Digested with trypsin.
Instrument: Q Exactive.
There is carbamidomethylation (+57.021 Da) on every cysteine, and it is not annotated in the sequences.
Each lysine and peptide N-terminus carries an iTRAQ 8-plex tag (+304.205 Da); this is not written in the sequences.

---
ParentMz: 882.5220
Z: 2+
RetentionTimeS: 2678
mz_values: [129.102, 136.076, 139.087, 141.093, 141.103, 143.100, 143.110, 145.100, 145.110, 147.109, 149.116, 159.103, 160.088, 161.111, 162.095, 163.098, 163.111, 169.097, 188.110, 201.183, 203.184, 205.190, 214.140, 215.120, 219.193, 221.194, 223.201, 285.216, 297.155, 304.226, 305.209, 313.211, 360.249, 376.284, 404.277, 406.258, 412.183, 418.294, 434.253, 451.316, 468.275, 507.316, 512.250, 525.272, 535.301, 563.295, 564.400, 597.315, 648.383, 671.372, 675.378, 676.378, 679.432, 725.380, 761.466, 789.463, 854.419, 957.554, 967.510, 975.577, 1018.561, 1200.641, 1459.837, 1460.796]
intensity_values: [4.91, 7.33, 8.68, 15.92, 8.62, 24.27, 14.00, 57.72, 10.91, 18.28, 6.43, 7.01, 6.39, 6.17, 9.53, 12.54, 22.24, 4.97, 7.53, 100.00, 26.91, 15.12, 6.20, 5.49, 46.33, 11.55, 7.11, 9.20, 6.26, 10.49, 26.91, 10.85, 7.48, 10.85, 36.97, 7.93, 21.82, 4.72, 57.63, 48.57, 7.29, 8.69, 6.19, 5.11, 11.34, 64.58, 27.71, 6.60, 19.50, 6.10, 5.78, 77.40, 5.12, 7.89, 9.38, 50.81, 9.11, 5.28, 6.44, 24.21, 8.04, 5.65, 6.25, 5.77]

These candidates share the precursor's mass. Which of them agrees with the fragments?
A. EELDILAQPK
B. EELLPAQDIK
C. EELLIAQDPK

B fits best. Ion matches (b and y): 4 for A, 10 for B and 6 for C.

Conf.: 0.99
Fragment annotation: 297.16 = internal PAQ; 305.21 = whole tag; 406.26 = a1+; 412.18 = internal PAQD; 434.25 = b1+; 451.32 = y1+; 535.30 = a2+; 563.30 = b2+; 564.40 = y2+; 648.38 = a3+; 676.38 = b3+; 679.43 = y3+; 761.47 = a4+; 789.46 = b4+; 957.55 = b6+; 975.58 = y6+; 1200.64 = b8+